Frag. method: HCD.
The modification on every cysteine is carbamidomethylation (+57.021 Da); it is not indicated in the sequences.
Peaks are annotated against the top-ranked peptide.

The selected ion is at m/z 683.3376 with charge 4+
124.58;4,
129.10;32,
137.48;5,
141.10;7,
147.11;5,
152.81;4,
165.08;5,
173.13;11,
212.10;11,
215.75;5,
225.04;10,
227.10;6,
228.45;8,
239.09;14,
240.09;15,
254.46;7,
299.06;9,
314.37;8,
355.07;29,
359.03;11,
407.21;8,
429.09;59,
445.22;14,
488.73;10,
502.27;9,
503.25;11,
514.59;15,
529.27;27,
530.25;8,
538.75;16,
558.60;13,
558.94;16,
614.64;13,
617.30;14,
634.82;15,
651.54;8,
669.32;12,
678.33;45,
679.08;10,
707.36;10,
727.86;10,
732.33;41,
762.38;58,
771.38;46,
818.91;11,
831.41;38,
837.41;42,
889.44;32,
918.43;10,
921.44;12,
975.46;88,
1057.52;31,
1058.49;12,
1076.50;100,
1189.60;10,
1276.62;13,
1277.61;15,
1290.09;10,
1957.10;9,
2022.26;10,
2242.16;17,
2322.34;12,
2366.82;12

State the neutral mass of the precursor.
Subtract 1.00728 from the m/z and multiply the result by 4: 2729.321 Da.

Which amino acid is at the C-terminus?
That is lysine (K).

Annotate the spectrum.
{"y(1) +K": 147.11, "y(4) +HFA": 502.27, "y(5) +D": 617.30, "y(6) +D": 732.33, "y(7) +V": 831.41, "y(8) +S": 918.43, "y(9) +G": 975.46, "y(10) +T": 1076.50, "y(10)(2+)": 538.75, "y(11) +I": 1189.60, "y(12) +S": 1276.62, "y(16)(2+)": 837.41, "y(16)(3+)": 558.60, "y(18)(2+) +PA": 921.44, "y(18)(3+)": 614.64, "b(7)": 889.44, "b(7)(2+)": 445.22, "b(9) +PA": 1057.52, "b(9)(2+)": 529.27, "b(11)(2+) +PN": 634.82, "b(12)(2+) +S": 678.33, "b(13)(2+) +V": 727.86, "b(14)(2+) +S": 771.38, "b(14)(3+)": 514.59, "y(1)-H2O": 129.10, "y(10)-H2O": 1058.49, "b(12)-H2O(2+)": 669.32, "b(14)-H2O(2+)": 762.38, "b(15)-H2O(2+)": 818.91, "precursor-NH3(4+)": 679.08, "internal-PN": 212.10, "internal-EP": 227.10, "y(12) 13C": 1277.61}

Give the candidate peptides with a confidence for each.
KNYKEPEPAPNSVSITGSVDDHFAK, 99%

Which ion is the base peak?
The identity of the m/z 1076.50 peak is y(10): the last 10 residues (TGSVDDHFAK), charge 1+.